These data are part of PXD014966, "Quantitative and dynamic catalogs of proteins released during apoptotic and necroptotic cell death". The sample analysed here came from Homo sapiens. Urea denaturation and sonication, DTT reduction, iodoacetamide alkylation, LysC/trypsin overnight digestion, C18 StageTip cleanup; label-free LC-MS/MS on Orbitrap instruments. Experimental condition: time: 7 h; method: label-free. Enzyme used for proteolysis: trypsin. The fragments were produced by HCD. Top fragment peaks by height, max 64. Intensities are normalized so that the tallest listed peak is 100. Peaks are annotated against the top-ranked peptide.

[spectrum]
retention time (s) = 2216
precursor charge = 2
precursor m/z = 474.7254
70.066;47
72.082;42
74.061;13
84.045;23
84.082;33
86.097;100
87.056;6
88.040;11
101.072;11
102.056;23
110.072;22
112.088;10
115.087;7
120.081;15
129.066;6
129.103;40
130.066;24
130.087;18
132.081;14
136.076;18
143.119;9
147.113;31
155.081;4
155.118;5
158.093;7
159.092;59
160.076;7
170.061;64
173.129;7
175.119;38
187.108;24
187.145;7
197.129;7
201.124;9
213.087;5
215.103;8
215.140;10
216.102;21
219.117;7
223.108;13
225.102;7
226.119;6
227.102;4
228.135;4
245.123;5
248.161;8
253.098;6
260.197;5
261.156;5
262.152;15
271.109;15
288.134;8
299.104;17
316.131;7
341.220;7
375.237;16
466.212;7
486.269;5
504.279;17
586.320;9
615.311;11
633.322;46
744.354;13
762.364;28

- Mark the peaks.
  imm E-H2O: 84.045
imm L/I: 86.097
imm E: 102.056
imm R-NH3: 112.088
y1-NH3: 158.093
imm W: 159.092
y1: 175.119
y2-NH3: 245.123
y2: 262.152
a2: 288.134
b2: 316.131
y3: 375.237
p-NH3++: 466.212
y4-H2O: 486.269
y4: 504.279
y5-H2O: 615.311
y5: 633.322
y6-H2O: 744.354
y6: 762.364

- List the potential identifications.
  {"WEEELSR": "near certain"}

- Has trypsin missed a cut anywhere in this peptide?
  None.

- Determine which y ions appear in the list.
  y1, y2, y3, y4, y5 and y6.

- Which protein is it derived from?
  Intercellular adhesion molecule 3 (ICAM3, P32942), residues 157 to 163.